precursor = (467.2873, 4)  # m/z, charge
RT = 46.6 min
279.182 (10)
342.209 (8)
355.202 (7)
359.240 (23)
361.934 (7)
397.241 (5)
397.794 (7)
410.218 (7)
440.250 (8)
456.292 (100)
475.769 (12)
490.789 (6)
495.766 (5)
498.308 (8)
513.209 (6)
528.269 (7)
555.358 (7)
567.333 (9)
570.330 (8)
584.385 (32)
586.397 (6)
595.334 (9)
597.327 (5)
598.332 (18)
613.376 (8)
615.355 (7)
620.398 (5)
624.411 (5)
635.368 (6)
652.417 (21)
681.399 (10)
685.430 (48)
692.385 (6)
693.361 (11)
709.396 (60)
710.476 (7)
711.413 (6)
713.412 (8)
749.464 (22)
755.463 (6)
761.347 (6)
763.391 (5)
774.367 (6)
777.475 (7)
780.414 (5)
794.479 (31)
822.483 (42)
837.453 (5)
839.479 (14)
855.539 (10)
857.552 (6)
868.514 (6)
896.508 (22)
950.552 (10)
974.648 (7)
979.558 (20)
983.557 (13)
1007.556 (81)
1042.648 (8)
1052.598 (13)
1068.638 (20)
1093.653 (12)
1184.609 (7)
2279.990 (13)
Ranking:
  VELRSLEKIISQLPLK	0.90
Elemental formula: C85H152N22O24; Theoretical neutral mass: 1865.1350 Da; Explained intensity: 23%; Bonds covered: 6 of 15; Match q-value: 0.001; Source protein: Coiled-coil domain-containing protein 18 (CCDC18, Q5T9S5); Taxon: Homo sapiens; Neutral mass: 1865.120 Da
Assigned peaks: 456.292 is y8(2+), 685.430 is y6, 1068.638 is b9, 681.399 is b6-17, 567.333 is b5-18, 498.308 is b4, 342.209 is b3, 755.463 is b13(2+)

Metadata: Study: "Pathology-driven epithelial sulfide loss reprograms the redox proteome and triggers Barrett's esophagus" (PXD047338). In terms of species, the sample is from Homo sapiens. Sample conditions: material: esophageal biopsy. The proteins were cleaved with trypsin. Run on timsTOF Pro 2.